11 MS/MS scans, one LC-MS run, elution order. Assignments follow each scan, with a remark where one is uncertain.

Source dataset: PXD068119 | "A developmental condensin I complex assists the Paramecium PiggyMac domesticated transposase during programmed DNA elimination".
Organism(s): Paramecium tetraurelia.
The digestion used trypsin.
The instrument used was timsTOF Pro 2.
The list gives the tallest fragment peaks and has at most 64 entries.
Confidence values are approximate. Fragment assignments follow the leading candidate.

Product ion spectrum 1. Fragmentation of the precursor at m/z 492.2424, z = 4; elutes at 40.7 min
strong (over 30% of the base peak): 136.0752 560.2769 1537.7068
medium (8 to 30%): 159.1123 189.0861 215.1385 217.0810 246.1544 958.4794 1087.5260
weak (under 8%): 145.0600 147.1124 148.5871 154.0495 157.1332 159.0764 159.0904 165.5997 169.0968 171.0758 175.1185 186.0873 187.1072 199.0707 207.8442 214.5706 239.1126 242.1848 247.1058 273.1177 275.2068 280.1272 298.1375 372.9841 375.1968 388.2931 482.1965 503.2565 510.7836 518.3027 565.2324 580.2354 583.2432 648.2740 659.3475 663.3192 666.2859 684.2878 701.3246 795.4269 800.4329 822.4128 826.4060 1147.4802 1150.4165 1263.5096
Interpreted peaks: 147.1124 -> y1; 275.2068 -> y2; 388.2931 -> y3; 795.4269 -> y6; 958.4794 -> y7; 1087.5260 -> y8; 663.3192 -> y10++; 1537.7068 -> y12; 187.1072 -> b2; 169.0968 -> b2-H2O; 298.1375 -> b3-H2O; 159.1123 -> a2; 580.2354 -> int(PDTHE); 136.0752 -> imm(Y)
Likeliest peptide: VSELPDTHEYYEDLKK
Chance of being right: 99%

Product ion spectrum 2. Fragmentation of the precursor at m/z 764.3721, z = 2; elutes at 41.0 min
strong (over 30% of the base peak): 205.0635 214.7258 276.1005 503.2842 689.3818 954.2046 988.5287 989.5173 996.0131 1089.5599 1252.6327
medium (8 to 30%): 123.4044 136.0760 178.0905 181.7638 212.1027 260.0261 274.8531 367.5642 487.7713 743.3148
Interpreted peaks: 503.2842 -> y4; 689.3818 -> y6; 988.5287 -> y9; 1252.6327 -> y11; 205.0635 -> b2; 276.1005 -> b3; 212.1027 -> b3-CH4SO; 136.0760 -> imm(Y)
Likeliest peptide: M(+15.99)GAYTGEISVEQVK
Chance of being right: 90%

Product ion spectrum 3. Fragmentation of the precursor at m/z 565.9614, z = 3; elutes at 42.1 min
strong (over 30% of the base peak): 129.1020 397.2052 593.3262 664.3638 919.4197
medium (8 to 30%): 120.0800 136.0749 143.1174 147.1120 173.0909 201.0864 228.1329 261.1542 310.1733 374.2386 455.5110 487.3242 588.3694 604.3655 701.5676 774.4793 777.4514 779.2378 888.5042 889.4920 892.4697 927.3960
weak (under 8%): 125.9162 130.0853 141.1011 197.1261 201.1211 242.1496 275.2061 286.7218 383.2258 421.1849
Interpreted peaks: 147.1120 -> y1; 310.1733 -> y2; 397.2052 -> y3; 593.3262 -> y5; 664.3638 -> y6; 777.4514 -> y7; 892.4697 -> y8; 919.4197 -> b9; 130.0853 -> y1-NH3; 129.1020 -> a2; 197.1261 -> int(PV); 228.1329 -> int(NI); 136.0749 -> imm(Y)
Likeliest peptide: VGPGHENIDIAPVSYK
Chance of being right: 90%
Another precursor seems to contribute: AGLNSVTIINK, charge 2, m/z 565.33; its peaks: 242.1496 -> b3; 261.1542 -> y2; 374.2386 -> y3; 487.3242 -> y4; 588.3694 -> y5; 888.5042 -> y8

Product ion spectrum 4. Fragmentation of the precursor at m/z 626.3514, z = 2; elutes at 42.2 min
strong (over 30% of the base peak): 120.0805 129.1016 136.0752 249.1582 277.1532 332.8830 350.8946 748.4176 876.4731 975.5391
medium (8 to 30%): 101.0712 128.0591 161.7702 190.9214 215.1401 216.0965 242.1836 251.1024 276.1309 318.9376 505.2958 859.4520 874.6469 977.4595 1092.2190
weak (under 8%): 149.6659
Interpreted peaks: 505.2958 -> y5; 748.4176 -> y8; 876.4731 -> y9; 975.5391 -> y10; 277.1532 -> b2; 129.1016 -> y1-H2O; 859.4520 -> y9-NH3; 249.1582 -> a2; 216.0965 -> int(QS); 101.0712 -> imm(Q); 136.0752 -> imm(Y)
Likeliest peptide: YLVQSGVSSLAK
Chance of being right: 90%

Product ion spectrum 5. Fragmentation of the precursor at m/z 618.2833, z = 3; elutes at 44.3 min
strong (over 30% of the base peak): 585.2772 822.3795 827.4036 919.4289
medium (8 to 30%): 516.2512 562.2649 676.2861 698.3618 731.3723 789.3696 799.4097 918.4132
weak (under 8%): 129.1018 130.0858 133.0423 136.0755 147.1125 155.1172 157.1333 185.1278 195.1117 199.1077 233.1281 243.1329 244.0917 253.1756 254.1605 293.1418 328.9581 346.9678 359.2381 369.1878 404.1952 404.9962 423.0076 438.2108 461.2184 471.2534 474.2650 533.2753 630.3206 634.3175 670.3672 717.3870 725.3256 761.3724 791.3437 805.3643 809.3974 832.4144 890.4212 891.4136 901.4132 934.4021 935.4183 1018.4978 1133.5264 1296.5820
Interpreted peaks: 359.2381 -> y3; 474.2650 -> y4; 717.3870 -> y6; 832.4144 -> y7; 1018.4978 -> y8; 1133.5264 -> y9; 1296.5820 -> y10; 185.1278 -> b2; 157.1333 -> a2; 136.0755 -> imm(Y)
Likeliest peptide: ALNEEYDWDKDDALR
Chance of being right: 90%

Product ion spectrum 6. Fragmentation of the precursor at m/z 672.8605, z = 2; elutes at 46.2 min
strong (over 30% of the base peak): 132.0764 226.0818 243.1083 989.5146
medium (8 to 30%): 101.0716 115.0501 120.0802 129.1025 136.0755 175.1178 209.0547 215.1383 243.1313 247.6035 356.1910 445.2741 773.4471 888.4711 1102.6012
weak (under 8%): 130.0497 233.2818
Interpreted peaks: 445.2741 -> y4; 773.4471 -> y8; 888.4711 -> y9; 989.5146 -> y10; 1102.6012 -> y11; 243.1083 -> b2; 356.1910 -> b3; 129.1025 -> y1-H2O; 226.0818 -> b2-NH3; 215.1383 -> int(LT); 101.0716 -> imm(Q)
Likeliest peptide: NQLTDGSLAALNK
Chance of being right: 90%

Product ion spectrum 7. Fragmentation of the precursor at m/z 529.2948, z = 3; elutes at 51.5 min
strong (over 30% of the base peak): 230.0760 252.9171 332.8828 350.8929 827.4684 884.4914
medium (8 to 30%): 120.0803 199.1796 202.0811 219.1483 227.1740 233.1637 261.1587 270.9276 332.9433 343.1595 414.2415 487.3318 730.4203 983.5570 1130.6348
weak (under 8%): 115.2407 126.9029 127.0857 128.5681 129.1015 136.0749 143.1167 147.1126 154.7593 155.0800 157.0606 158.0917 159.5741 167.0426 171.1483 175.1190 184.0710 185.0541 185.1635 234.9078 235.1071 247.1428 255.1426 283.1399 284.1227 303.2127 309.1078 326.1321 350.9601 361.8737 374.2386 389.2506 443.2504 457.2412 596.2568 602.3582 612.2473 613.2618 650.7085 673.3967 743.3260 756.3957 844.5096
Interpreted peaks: 147.1126 -> y1; 303.2127 -> y2; 487.3318 -> y4; 602.3582 -> y5; 673.3967 -> y6; 730.4203 -> y7; 827.4684 -> y8; 414.2415 -> y8++; 884.4914 -> y9; 983.5570 -> y10; 1130.6348 -> y11; 230.0760 -> b2; 343.1595 -> b3; 129.1015 -> y1-H2O; 326.1321 -> b3-NH3; 202.0811 -> a2; 127.0857 -> int(GP-CO); 155.0800 -> int(GP); 199.1796 -> int(II-CO); 219.1483 -> int(FV-CO); 227.1740 -> int(II); 233.1637 -> int(IF-CO); 247.1428 -> int(FV); 261.1587 -> int(IF); 283.1399 -> int(GPGA); 120.0803 -> imm(F)
Likeliest peptide: NDIIFVGPGADAIRK
Chance of being right: 99%

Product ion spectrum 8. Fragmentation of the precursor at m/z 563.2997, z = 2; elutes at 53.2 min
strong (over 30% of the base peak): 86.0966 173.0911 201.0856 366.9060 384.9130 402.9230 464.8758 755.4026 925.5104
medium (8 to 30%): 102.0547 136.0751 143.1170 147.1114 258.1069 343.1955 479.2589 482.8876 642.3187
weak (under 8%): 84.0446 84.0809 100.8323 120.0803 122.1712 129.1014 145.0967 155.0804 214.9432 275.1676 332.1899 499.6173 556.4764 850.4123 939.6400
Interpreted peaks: 147.1114 -> y1; 275.1676 -> y2; 332.1899 -> y3; 479.2589 -> y4; 642.3187 -> y5; 755.4026 -> y6; 925.5104 -> y8; 201.0856 -> b2; 258.1069 -> b3; 129.1014 -> y1-H2O; 173.0911 -> a2; 84.0446 -> imm(E-H2O); 84.0809 -> imm(K-NH3); 86.0966 -> imm(L/I); 102.0547 -> imm(E); 120.0803 -> imm(F); 136.0751 -> imm(Y)
Likeliest peptide: AEGILYFGQK
Chance of being right: 99%

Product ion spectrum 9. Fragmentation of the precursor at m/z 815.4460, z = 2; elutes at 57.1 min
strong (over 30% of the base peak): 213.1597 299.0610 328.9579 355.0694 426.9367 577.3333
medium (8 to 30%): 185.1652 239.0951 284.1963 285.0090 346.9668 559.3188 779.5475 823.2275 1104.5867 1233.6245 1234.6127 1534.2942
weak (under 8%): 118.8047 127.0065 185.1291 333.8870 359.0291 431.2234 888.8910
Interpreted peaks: 577.3333 -> y5; 1233.6245 -> y11; 213.1597 -> b2; 284.1963 -> b3; 185.1652 -> a2
Likeliest peptide: LVALEQQDGVPGYIK
Chance of being right: 90%

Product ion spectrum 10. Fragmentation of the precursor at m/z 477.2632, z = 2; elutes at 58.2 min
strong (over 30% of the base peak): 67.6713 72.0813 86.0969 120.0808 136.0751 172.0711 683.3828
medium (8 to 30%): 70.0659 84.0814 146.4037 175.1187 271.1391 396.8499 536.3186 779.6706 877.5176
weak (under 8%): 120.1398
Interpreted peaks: 175.1187 -> y1; 536.3186 -> y4; 683.3828 -> y5; 172.0711 -> b2; 271.1391 -> b3; 72.0813 -> imm(V); 86.0969 -> imm(L/I); 120.0808 -> imm(F)
Likeliest peptide: NGVFFLTR
Chance of being right: 99%

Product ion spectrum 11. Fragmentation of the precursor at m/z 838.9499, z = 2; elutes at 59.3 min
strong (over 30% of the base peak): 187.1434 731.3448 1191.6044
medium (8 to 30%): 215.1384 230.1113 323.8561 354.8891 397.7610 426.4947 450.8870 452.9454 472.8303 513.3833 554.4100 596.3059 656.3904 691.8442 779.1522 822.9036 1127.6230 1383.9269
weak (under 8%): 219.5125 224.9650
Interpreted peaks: 656.3904 -> y6; 1191.6044 -> y11; 596.3059 -> y11++; 215.1384 -> b2; 187.1434 -> a2
Likeliest peptide: TILGTPGYM(+15.99)APEIVAK
Chance of being right: 60%